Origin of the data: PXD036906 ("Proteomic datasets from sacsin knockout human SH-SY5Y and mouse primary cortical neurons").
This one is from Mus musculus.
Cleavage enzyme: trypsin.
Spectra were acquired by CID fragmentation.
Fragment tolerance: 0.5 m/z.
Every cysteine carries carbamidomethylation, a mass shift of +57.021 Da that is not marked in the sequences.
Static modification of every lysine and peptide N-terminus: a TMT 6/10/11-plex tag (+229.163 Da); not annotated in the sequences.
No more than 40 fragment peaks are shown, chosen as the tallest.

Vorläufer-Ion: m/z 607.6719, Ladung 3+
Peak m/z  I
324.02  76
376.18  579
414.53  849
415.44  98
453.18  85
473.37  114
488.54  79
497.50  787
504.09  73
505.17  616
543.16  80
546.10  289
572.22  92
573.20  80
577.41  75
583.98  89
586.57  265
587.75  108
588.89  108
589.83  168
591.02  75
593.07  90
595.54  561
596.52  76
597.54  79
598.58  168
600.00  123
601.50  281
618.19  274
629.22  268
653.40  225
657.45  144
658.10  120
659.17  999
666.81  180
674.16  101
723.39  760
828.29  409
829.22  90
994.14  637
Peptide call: DGSGLGLEESTGLK, probability 0.90
Mods: only the fixed ones | Elemental formula: C72[13C]8H135N17[15N]2O28 | Monoisotopic mass: 1819.9933 Da | Bonds covered: 3 of 13 | Source protein: ATPase family gene 2 protein homolog A (Afg2a, Q3UMC0) | Protein positions: 276-289 | Species: Mus musculus | Neutral mass: 1819.994 Da | Residues the ladder does not order: D1-L5, G6-S10, T11-L13
Ion assignments:
| m/z | ion |
|---|---|
| 324.02 | y(4)²⁺ |
| 376.18 | y(1) |
| 546.10 | b(4) or y(3) |
| 601.50 | precursor-H2O³⁺ |
| 659.17 | b(5) |
| 666.81 | y(11)²⁺ or b(12)²⁺ |
| 723.39 | b(13)²⁺ |